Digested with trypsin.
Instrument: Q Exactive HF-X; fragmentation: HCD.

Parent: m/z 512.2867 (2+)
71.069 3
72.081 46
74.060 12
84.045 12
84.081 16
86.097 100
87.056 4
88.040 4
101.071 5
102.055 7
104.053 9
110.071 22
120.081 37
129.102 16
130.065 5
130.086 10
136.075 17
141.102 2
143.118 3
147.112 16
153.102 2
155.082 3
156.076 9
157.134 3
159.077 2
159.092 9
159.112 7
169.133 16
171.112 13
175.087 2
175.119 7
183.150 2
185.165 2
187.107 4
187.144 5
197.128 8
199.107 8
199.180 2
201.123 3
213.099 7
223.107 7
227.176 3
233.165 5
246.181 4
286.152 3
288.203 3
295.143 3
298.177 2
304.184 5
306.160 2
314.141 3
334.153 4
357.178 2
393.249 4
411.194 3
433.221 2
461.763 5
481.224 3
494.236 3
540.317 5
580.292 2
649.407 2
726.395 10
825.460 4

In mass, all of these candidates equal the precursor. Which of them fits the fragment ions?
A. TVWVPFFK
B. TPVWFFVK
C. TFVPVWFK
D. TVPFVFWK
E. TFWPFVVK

B

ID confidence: very strong, 99%
Peak assignments: 147.11 = y1, 246.18 = y2, 393.25 = y3, 540.32 = y4, 726.40 = y5, 825.46 = y6, 461.76 = y7²⁺, 199.11 = b2, 298.18 = b3, 129.10 = y1-H2O, 130.09 = y1-NH3, 74.06 = a1, 171.11 = a2, 433.22 = int(VWF), 481.22 = int(WFF), 580.29 = int(VWFF), 72.08 = immonium V, 84.08 = immonium K-NH3, 120.08 = immonium F, 159.09 = immonium W